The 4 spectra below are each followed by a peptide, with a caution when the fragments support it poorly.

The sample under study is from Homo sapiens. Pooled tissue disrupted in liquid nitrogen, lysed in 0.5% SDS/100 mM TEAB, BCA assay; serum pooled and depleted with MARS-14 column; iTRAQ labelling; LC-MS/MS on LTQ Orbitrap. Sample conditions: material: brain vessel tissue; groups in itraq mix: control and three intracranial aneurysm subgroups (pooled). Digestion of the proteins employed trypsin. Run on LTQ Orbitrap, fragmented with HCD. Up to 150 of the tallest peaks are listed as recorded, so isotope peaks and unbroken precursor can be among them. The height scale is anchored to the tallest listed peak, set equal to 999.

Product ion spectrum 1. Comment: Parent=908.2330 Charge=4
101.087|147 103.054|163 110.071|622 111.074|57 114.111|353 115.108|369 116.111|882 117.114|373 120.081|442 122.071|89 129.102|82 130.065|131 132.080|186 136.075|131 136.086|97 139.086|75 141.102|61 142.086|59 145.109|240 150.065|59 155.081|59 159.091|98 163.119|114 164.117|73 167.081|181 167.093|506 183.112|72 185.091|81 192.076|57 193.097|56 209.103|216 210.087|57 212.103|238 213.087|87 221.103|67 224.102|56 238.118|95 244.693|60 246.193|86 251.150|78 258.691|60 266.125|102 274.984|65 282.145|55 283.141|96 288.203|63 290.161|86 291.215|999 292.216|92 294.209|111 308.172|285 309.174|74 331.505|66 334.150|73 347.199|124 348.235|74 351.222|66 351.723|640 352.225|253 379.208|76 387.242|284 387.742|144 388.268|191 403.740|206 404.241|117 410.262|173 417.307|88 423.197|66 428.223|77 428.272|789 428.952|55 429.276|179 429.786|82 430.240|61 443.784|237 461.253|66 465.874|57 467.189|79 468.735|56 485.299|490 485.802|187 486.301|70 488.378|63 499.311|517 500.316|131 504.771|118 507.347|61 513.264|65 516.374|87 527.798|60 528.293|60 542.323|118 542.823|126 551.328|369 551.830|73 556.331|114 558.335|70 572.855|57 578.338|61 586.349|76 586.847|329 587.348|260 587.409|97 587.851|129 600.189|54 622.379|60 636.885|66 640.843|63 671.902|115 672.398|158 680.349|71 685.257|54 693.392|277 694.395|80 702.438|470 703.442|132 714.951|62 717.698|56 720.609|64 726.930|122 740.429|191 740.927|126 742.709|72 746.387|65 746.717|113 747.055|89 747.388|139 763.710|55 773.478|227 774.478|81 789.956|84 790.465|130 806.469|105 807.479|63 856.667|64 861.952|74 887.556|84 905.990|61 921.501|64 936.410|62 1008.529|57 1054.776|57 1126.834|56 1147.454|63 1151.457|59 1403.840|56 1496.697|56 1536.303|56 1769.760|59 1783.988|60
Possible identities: {"(+144.10)-K(+144.10)VADALTNAVAHVDDM(+15.99)PNALSALSDLH(+57.02)AHK(+144.10)": "50%", "(+144.10)-K(+144.10)VADALTNAVAHVDDMP(+15.99)NALSALSDLH(+57.02)AHK(+144.10)": "25%", "anything else": "25%"}
The peaks do not settle the modification site.
Annotation, taking the likeliest candidate: 110.071 is Imm-H | 111.074 is Imm-H+i | 114.111 is tag reporter | 115.108 is tag reporter | 116.111 is tag reporter | 117.114 is tag reporter | 145.109 is whole tag | 209.103 is AH internal | 212.103 is PN internal | 258.691 is b2²⁺ | 266.125 is H(+57.02)A internal | 283.141 is PNA internal | 291.215 is y1 | 292.216 is y1+i | 294.209 is b3²⁺ | 308.172 is LH(+57.02) internal | 309.174 is LH(+57.02) internal+i | 347.199 is y4²⁺ | 351.723 is b4²⁺ | 352.225 is b4²⁺+i | 379.208 is LH(+57.02)A internal | 387.242 is b5²⁺ | 387.742 is b5²⁺+i | 403.740 is y5²⁺ | 404.241 is y5²⁺+i | 410.262 is y2-H2O | 417.307 is b1 | 423.197 is DLH(+57.02) internal | 428.272 is y2 | 429.276 is y2+i | 443.784 is b6²⁺ | 461.253 is y6²⁺ | 467.189 is HVDD internal | 485.299 is b7-H2O²⁺ | 485.802 is b7-H2O²⁺+i | 486.301 is b7-H2O²⁺+2i | 488.378 is a2 | 499.311 is y3 | 500.316 is y3+i | 504.771 is y7²⁺ | 516.374 is b2 | 542.323 is b8-H2O²⁺ | 542.823 is b8-H2O²⁺+i | 551.328 is b8²⁺ | 551.830 is b8²⁺+i | 578.338 is b9-NH3²⁺ | 586.847 is b9²⁺ | 587.348 is b9²⁺+i | 587.409 is b3 | 587.851 is b9²⁺+2i | 671.902 is b11²⁺ | 672.398 is b11²⁺+i | 693.392 is y4 | 694.395 is y4+i | 702.438 is b4 | 703.442 is b4+i | 717.698 is y18³⁺ | 740.429 is b12²⁺ | 740.927 is b12²⁺+i | 746.717 is b19³⁺ | 747.055 is b19³⁺+i | 747.388 is b19³⁺+2i | 773.478 is b5 | 774.478 is b5+i | 789.956 is b13²⁺ | 790.465 is b13²⁺+i | 806.469 is y5 | 807.479 is y5+i | 921.501 is y6 | 1008.529 is y7

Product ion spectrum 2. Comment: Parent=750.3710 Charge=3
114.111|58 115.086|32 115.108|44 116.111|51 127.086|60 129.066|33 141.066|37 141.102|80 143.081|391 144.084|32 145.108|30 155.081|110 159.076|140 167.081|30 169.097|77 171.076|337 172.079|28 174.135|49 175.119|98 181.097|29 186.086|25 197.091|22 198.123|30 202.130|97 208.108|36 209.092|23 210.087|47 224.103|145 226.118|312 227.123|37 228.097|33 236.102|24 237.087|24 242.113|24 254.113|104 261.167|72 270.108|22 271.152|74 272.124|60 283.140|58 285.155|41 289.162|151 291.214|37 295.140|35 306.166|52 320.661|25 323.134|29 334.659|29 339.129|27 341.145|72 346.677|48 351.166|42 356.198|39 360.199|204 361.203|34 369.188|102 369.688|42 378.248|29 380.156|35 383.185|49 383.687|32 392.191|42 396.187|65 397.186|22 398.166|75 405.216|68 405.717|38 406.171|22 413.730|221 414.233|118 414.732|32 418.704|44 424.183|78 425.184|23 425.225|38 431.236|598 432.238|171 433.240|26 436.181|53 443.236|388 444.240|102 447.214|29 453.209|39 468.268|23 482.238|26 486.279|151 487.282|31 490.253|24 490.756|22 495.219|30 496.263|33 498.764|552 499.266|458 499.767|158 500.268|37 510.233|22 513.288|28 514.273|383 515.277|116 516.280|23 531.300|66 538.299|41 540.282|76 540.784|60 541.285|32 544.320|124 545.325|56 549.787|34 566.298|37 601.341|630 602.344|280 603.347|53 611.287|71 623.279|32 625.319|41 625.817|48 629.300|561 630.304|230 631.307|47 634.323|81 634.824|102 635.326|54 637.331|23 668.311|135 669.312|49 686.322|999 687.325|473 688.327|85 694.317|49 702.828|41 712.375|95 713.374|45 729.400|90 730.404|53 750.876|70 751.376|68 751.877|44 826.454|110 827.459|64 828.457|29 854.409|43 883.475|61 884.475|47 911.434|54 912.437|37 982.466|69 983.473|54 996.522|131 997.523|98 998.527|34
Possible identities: {"(+144.10)-GSPGADGPAGAP(+15.99)GTP(+15.99)GPQGIAGQR": "70%", "anything else": "30%"}
Annotation: 114.111 is tag reporter | 115.108 is tag reporter | 116.111 is tag reporter | 127.086 is PG-CO internal | 129.066 is GA internal | 141.066 is GT-H2O internal | 141.102 is PA-CO internal | 143.081 is P(+15.99)G-CO internal | 144.084 is P(+15.99)G-CO internal+i | 145.108 is whole tag | 155.081 is PG internal | 159.076 is GT internal | 169.097 is PA internal | 171.076 is P(+15.99)G internal | 172.079 is P(+15.99)G internal+i | 174.135 is a1 | 175.119 is y1 | 186.086 is QG internal | 198.123 is PQ-CO internal | 202.130 is b1 | 224.103 is SPG-H2O internal | 226.118 is PQ internal | 227.123 is PQ internal+i | 242.113 is SPG internal | 254.113 is P(+15.99)GT-H2O internal | 261.167 is a2 | 270.108 is DGP internal | 271.152 is b2-H2O | 272.124 is P(+15.99)GT internal | 283.140 is GPQ internal | 289.162 is b2 | 341.145 is PGAD internal | 360.199 is y3 | 361.203 is y3+i | 396.187 is P(+15.99)GPQ internal | 397.186 is P(+15.99)GPQ internal+i | 398.166 is PGADG internal | 405.216 is y8-NH3²⁺ | 405.717 is y8-NH3²⁺+i | 413.730 is y8²⁺ | 414.233 is y8²⁺+i | 414.732 is y8²⁺+2i | 425.225 is b4-H2O | 431.236 is y4 | 432.238 is y4+i | 433.240 is y4+2i | 443.236 is b4 | 444.240 is b4+i | 453.209 is P(+15.99)GPQG internal | 486.279 is a5 | 487.282 is a5+i | 490.253 is y10-NH3²⁺ | 490.756 is y10-NH3²⁺+i | 495.219 is PGADGP internal | 496.263 is b5-H2O | 498.764 is y10²⁺ | 499.266 is y10²⁺+i | 499.767 is y10²⁺+2i | 500.268 is y10²⁺+3i | 514.273 is b5 | 515.277 is b5+i | 516.280 is b5+2i | 540.282 is y11-H2O²⁺ | 540.784 is y11-H2O²⁺+i | 541.285 is y11-H2O²⁺+2i | 544.320 is y5 | 545.325 is y5+i | 601.341 is y6 | 602.344 is y6+i | 603.347 is y6+2i | 611.287 is b6-H2O | 625.319 is y13-H2O²⁺ | 625.817 is y13-H2O²⁺+i | 629.300 is b6 | 630.304 is b6+i | 631.307 is b6+2i | 634.323 is y13²⁺ | 634.824 is y13²⁺+i | 635.326 is y13²⁺+2i | 668.311 is b7-H2O | 669.312 is b7-H2O+i | 686.322 is b7 | 687.325 is b7+i | 688.327 is b7+2i | 712.375 is y7-NH3 | 713.374 is y7-NH3+i | 729.400 is y7 | 730.404 is y7+i | 826.454 is y8 | 827.459 is y8+i | 828.457 is y8+2i | 854.409 is b9 | 883.475 is y9 | 884.475 is y9+i | 911.434 is b10 | 912.437 is b10+i | 982.466 is b11 | 983.473 is b11+i | 996.522 is y10 | 997.523 is y10+i | 998.527 is y10+2i

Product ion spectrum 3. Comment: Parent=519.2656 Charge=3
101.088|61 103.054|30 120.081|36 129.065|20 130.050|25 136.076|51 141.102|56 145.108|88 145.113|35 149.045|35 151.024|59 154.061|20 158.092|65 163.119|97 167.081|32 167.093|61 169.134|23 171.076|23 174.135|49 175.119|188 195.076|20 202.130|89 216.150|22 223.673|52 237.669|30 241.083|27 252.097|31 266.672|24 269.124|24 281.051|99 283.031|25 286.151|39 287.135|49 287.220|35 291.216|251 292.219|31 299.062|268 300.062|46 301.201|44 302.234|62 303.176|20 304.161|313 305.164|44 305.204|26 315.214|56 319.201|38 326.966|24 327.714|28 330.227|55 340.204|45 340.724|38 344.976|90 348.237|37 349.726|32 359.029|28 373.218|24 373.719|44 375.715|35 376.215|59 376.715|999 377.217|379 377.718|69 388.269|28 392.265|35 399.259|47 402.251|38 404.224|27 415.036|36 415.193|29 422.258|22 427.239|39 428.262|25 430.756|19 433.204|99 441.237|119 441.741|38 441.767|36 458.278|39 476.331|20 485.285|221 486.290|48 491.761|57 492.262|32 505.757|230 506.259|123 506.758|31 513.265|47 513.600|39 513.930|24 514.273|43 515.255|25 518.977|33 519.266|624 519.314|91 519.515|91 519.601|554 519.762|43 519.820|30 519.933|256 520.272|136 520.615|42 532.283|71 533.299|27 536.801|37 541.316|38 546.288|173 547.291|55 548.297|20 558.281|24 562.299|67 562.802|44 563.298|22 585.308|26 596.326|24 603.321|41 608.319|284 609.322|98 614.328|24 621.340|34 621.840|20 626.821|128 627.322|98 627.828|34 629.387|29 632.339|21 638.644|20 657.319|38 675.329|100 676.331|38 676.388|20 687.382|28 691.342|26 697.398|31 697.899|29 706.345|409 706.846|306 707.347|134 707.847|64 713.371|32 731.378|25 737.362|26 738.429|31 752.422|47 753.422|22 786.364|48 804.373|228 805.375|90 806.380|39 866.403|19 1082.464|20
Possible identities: {"(+144.10)-K(+144.10)YD(+57.02)EELEER": "70%", "anything else": "30%"}
Annotation: 136.076 is Imm-Y | 158.092 is y1-NH3 | 175.119 is y1 | 286.151 is y2-H2O | 287.135 is y2-NH3 | 304.161 is y2 | 305.164 is y2+i | 376.715 is b3²⁺ | 377.217 is b3²⁺+i | 377.718 is b3²⁺+2i | 415.193 is y3-H2O | 433.204 is y3 | 441.237 is b4²⁺ | 441.741 is b4²⁺+i | 505.757 is b5²⁺ | 506.259 is b5²⁺+i | 506.758 is b5²⁺+2i | 513.265 is parent-H2O³⁺ | 513.600 is parent-H2O³⁺+i | 513.930 is parent-H2O³⁺+2i | 519.266 is parent³⁺ | 519.601 is parent³⁺+i | 519.933 is parent³⁺+2i | 520.272 is parent³⁺+3i | 546.288 is y4 | 547.291 is y4+i | 548.297 is y4+2i | 562.299 is b6²⁺ | 562.802 is b6²⁺+i | 626.821 is b7²⁺ | 627.322 is b7²⁺+i | 627.828 is b7²⁺+2i | 657.319 is y5-H2O | 675.329 is y5 | 676.331 is y5+i | 691.342 is b8²⁺ | 752.422 is b3 | 753.422 is b3+i | 786.364 is y6-H2O | 804.373 is y6 | 805.375 is y6+i | 806.380 is y6+2i

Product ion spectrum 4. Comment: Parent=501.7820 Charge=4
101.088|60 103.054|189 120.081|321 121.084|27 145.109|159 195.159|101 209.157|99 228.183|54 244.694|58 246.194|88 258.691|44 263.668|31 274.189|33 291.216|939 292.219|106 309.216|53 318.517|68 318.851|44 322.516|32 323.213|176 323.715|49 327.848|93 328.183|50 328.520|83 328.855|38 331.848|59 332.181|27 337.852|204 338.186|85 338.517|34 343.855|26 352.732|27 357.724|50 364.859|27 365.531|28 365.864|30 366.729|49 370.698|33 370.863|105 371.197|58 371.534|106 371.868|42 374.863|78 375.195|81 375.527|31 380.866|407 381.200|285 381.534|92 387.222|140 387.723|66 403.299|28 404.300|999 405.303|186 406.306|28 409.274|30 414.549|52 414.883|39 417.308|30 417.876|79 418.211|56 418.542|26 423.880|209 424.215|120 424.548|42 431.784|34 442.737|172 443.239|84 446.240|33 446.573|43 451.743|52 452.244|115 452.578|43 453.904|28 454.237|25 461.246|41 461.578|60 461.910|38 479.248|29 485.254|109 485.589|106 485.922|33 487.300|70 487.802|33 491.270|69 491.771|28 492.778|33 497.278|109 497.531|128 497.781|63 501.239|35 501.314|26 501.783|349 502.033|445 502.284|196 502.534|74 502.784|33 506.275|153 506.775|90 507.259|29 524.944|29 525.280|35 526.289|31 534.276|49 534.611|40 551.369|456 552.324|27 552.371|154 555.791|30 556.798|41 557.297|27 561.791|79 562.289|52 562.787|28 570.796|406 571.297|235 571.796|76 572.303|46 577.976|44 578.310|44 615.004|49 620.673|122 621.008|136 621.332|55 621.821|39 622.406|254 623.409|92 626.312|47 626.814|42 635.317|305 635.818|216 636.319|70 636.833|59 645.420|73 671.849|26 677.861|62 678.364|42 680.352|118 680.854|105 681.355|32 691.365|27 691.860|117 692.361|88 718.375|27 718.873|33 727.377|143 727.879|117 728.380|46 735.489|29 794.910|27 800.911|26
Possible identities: {"(+144.10)-K(+144.10)VESLQEEIAFLK(+144.10) + a calcium ion in place of two protons (+37.947 Da) (site open)": "90%"}
Annotation: 120.081 is Imm-F | 121.084 is Imm-F+i | 145.109 is whole tag | 209.157 is b1²⁺ | 258.691 is b2²⁺ | 274.189 is y1-NH3 | 291.216 is y1 | 292.219 is y1+i | 323.213 is b3²⁺ | 323.715 is b3²⁺+i | 357.724 is b4-H2O²⁺ | 366.729 is b4²⁺ | 404.300 is y2 | 405.303 is y2+i | 406.306 is y2+2i | 417.308 is b1 | 442.737 is y6-H2O²⁺ | 443.239 is y6-H2O²⁺+i | 451.743 is y6²⁺ | 487.300 is b6²⁺ | 487.802 is b6²⁺+i | 497.278 is parent-H2O⁴⁺ | 497.531 is parent-NH3⁴⁺ | 497.781 is parent-NH3⁴⁺+i | 501.783 is parent⁴⁺ | 502.033 is parent⁴⁺+i | 502.284 is parent⁴⁺+2i | 502.534 is parent⁴⁺+3i | 507.259 is y7-H2O²⁺ | 551.369 is y3 | 552.371 is y3+i | 622.406 is y4 | 623.409 is y4+i | 626.312 is b8-H2O²⁺ | 626.814 is b8-H2O²⁺+i | 635.317 is b8²⁺ | 635.818 is b8²⁺+i | 636.319 is b8²⁺+2i | 636.833 is y9²⁺ | 645.420 is b3 | 680.352 is y10²⁺ | 680.854 is y10²⁺+i | 681.355 is y10²⁺+2i | 691.860 is b9²⁺ | 692.361 is b9²⁺+i | 718.375 is b10-H2O²⁺ | 718.873 is b10-H2O²⁺+i | 727.377 is b10²⁺ | 727.879 is b10²⁺+i | 728.380 is b10²⁺+2i | 735.489 is y5 | 800.911 is b11²⁺